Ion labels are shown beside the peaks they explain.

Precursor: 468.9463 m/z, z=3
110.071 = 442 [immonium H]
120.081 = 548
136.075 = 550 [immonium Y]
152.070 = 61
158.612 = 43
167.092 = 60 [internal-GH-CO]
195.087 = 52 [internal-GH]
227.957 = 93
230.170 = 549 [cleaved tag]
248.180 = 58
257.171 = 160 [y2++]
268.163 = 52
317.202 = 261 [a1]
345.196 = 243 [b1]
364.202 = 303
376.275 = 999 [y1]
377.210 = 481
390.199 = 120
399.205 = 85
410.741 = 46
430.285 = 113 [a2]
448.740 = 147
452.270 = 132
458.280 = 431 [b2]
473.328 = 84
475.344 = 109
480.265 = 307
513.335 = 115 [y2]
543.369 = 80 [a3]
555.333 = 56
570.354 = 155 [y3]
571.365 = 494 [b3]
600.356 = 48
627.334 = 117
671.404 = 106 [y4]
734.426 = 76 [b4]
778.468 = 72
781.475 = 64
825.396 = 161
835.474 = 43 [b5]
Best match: [TMT6plex]-DLIYTGHK[TMT6plex]
Reliability: 99%
Alternative assignments: nothing close
PTMs: a TMT 6/10/11-plex tag on the N-terminus and a TMT 6/10/11-plex tag on K8; Elemental formula: C59[13C]8H107N13[15N]2O17; Matched intensity: 61%; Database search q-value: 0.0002; From protein: Cytokine-like nuclear factor N-PAC (Ndf, Q8T079); Species: Drosophila melanogaster; Observed mass: 1403.817 Da; Order taken from the database: none

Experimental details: The sample was sourced from Drosophila melanogaster. Experimental condition: material: embryos; time: 18-24 h after egg laying; extract: anti-HA immunoprecipitation; mixed conditions: BRWD3-HA IP and Oregon-R control IP, 3 replicates each. Digested with trypsin. Fragmentation by HCD; spectra measured on Orbitrap Fusion.